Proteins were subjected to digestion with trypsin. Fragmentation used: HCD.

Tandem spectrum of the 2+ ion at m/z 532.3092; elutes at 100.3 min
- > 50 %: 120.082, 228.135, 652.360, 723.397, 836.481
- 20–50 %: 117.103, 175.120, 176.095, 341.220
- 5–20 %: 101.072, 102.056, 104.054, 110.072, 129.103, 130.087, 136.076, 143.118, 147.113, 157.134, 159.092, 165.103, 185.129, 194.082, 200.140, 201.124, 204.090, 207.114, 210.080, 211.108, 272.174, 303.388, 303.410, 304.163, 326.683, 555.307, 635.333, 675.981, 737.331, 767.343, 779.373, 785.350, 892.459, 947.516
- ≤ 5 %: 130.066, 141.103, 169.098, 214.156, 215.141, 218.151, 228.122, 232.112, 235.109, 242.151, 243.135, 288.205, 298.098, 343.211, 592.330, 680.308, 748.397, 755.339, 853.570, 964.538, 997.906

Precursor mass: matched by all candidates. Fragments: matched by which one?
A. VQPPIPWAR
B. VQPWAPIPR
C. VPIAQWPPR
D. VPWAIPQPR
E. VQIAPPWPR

Candidate E.

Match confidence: very strong, 99%
Peak labels:
  175.120 y1
  272.174 y2
  555.307 y4
  652.360 y5
  326.683 y5++
  723.397 y6
  836.481 y7
  964.538 y8
  228.135 b2
  341.220 b3
  635.333 y5-NH3
  947.516 y8-NH3
  211.108 b2-NH3
  200.140 a2
  141.103 int AP-CO
  157.134 int IA-CO
  169.098 int AP
  185.129 int IA
  214.156 int QI-CO
  242.151 int QI
  101.072 imm. Q
  159.092 imm. W